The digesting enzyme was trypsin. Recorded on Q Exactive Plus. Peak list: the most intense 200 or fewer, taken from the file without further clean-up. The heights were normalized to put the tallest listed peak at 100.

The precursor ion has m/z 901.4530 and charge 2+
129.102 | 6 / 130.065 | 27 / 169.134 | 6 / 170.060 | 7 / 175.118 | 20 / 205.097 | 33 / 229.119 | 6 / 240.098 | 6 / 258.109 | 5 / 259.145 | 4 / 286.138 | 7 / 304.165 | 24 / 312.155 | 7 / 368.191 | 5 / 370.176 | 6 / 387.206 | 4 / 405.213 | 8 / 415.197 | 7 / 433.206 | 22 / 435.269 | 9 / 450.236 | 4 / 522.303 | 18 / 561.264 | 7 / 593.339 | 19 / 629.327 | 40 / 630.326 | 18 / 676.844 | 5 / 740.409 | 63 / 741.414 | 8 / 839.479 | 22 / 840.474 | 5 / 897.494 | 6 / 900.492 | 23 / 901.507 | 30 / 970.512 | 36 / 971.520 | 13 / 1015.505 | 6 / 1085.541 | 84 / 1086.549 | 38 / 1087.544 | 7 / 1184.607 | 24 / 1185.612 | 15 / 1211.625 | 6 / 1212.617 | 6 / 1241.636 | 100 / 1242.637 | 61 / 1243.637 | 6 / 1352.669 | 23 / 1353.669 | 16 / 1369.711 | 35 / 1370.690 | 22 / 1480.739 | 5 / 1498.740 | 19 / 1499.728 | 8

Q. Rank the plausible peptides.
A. FGVEQGVDMVFASFIR - firm

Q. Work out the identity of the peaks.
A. 175.12 y1 | 205.10 b2 | 229.12 int. VE | 240.10 int. EQ-H2O | 258.11 int. EQ | 286.14 int. GVE | 304.17 b3 | 405.21 a4 | 415.20 b4-H2O | 433.21 b4 | 435.27 y3 | 522.30 y4 | 561.26 b5 | 593.34 y5 | 676.84 y12-NH3^2 | 740.41 y6 | 741.41 y6 M+1 | 839.48 y7 | 840.47 y7 M+1 | 970.51 y8 | 971.52 y8 M+1 | 1085.54 y9 | 1086.55 y9 M+1 | 1087.54 y9 M+2 | 1184.61 y10 | 1185.61 y10 M+1 | 1241.64 y11 | 1242.64 y11 M+1 | 1243.64 y11 M+2 | 1352.67 y12-NH3 | 1353.67 y12-NH3 M+1 | 1369.71 y12 | 1480.74 y13-H2O | 1498.74 y13

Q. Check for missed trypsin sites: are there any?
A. None were missed.

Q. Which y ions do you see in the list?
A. y1, y3, y4, y5, y6, y7, y8, y9, y10, y11, y12 and y13.